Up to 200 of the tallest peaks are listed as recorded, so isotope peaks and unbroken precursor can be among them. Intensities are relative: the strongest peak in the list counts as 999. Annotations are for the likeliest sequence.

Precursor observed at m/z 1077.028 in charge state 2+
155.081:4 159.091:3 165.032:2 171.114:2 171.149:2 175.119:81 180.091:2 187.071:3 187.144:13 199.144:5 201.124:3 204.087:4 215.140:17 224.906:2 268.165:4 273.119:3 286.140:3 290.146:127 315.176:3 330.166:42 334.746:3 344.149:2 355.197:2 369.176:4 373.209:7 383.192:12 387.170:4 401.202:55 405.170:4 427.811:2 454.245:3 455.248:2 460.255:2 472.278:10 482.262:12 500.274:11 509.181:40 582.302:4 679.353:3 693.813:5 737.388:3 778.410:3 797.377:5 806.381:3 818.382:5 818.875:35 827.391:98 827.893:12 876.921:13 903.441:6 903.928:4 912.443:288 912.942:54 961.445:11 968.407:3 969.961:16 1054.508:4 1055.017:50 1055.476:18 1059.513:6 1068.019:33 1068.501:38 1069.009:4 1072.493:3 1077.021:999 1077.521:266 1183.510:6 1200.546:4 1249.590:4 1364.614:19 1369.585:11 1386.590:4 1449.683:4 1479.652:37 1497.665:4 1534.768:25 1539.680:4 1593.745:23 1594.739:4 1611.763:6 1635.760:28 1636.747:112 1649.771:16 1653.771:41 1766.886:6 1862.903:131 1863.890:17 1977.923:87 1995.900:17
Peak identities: y1 (175.119) | y2 (290.146) | y3 (405.170) | y8 (1072.493) | y9 (1200.546) | y10^2+ (693.813) | y13 (1653.771) | y13^2+ (827.391) | y14^2+ (876.921) | y15^2+ (912.443) | y16^2+ (969.961) | b2 (215.140) | b3 (330.166) | b4 (401.202) | b5 (500.274) | y2-17 (273.119) | y7-17 (968.407) | y9-17 (1183.510) | y10-17 (1369.585) | y12-17 (1539.680) | y13-18 (1635.760) | y13-17 (1636.747) | y13-18^2+ (818.382) | y13-17^2+ (818.875) | y15-18^2+ (903.441) | y15-17^2+ (903.928) | y16-17^2+ (961.445) | b4-18 (383.192) | b5-18 (482.262) | a2 (187.144) | a4 (373.209) | a5 (472.278) | p-18^2+ (1068.019) | p-17^2+ (1068.501) | p^2+ (1077.021) | internal-PG (155.081) | internal-AV (171.114) | internal-DA (187.071) | internal-AVP (268.165) | internal-DAV (286.140) | internal-PGLW (454.245) | internal-PGLWQ (582.302) | imm(W) (159.091) | internal-PGLW isotope (455.248) | y13^2+ isotope (827.893) | y15^2+ isotope (912.942) | p-17^2+ isotope (1069.009) | p^2+ isotope (1077.521)
Best candidate: TLDAVPGLWQSYFNRDDR
Confidence: confident
Formula: C96H141N27O30; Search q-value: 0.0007; Protein: Glutaminase GtaA (SMACR_06286, A0A8S8ZZ04); Position in protein: 291-308; Order not fixed by the main ion series: T1-L2, P6-L8, S11-R15

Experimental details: Organism: Sordaria macrospora. Conditions of this sample: strain: R19027 (wild type); genotype: wild type; genome: PRJNA391581; material: mycelium; time: 7 days; medium: BMM liquid medium; method: trypsin digestion, pH 8. Proteins were digested with trypsin.